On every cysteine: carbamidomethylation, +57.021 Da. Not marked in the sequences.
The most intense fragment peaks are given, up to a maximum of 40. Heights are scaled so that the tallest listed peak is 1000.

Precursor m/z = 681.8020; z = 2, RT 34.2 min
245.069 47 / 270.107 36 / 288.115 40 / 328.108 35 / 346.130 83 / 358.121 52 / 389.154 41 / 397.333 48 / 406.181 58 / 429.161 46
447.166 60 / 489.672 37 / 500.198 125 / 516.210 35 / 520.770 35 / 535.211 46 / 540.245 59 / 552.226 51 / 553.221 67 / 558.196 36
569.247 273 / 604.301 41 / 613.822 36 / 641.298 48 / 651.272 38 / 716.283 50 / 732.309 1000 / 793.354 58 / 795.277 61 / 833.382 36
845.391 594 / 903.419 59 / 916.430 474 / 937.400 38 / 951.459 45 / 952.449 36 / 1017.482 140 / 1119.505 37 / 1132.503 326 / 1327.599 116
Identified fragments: 270.107 = internal-DTA-H2O; 288.115 = internal-DTA; 328.108 = b3-H2O; 389.154 = y3-NH3; 406.181 = y3; 429.161 = b4-H2O; 447.166 = b4; 500.198 = b5-H2O; 552.226 = y4-NH3; 558.196 = internal-YYCA; 569.247 = y4; 732.309 = y5; 845.391 = y6; 916.430 = y7; 1017.482 = y8; 1132.503 = y9
Candidate peptides:
1. TEDTALYYCAR (prob. 50%)
2. TEDTAIYYCAR (prob. 50%)
Mass alone cannot separate the I and L versions.

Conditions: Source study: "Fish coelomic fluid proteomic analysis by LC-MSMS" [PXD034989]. Cleavage enzyme: trypsin. The mass spectrometer was timsTOF Pro.